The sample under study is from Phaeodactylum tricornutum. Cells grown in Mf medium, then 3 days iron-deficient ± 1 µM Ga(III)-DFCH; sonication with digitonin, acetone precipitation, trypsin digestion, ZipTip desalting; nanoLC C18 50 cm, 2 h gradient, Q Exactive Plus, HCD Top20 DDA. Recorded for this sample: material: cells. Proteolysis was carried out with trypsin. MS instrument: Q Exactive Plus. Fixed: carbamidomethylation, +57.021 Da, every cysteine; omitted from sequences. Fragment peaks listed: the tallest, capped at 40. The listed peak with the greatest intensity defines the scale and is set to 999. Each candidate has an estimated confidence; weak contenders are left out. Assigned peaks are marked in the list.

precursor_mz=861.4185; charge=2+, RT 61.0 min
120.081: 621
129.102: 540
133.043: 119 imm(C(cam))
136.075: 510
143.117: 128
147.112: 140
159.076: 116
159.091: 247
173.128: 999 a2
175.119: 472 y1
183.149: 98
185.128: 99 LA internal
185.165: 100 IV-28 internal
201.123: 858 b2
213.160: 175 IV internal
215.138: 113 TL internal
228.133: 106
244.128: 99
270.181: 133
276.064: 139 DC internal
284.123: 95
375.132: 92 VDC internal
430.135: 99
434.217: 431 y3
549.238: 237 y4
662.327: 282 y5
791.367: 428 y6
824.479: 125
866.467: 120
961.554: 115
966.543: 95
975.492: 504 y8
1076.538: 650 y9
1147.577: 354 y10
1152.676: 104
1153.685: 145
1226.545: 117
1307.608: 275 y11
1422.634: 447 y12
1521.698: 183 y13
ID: SIVDCATLAELDMQR
Match probability: 90%
Modified residues: only the fixed ones
Elemental formula: C70H120N20O26S2
Monoisotopic mass: 1720.8124 Da
Matched intensity: 65%
Protein's organism: Phaeodactylum tricornutum
Precursor neutral mass: 1720.822 Da